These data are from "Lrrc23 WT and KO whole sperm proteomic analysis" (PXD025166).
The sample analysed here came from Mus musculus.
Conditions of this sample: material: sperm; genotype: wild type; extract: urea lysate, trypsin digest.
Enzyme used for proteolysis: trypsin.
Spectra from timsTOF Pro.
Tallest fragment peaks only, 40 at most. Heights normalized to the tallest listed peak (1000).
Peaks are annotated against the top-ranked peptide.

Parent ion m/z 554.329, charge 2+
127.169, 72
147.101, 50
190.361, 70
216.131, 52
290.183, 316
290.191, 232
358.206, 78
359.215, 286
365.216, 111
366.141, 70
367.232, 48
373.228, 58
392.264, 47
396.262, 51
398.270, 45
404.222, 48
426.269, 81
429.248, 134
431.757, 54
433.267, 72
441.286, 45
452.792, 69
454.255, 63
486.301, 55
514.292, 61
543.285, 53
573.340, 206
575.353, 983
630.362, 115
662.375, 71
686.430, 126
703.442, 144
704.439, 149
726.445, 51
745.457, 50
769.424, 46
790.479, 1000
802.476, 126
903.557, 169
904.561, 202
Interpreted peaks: a2 at 290.183 | y3 at 365.216 | internal LSKP at 426.269 | internal PIFA at 429.248 | y5 at 575.353 | b5 at 630.362 | y6-NH3 at 686.430 | y6 at 703.442 | y7 at 790.479 | y8 at 903.557
Possible peptides:
1. (+57.02)-FLSKPIFAK (85%)
Calculated monoisotopic mass: 1106.6488 Da | Cleavages seen: 6 of 8 | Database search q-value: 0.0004 | Protein: Glutathione S-transferase Mu 2 (Gstm2, P15626) | Position in protein: 203-211 | Organism: Mus musculus | Measured neutral mass: 1106.643 Da | Residues whose order the peaks leave open: F7-K9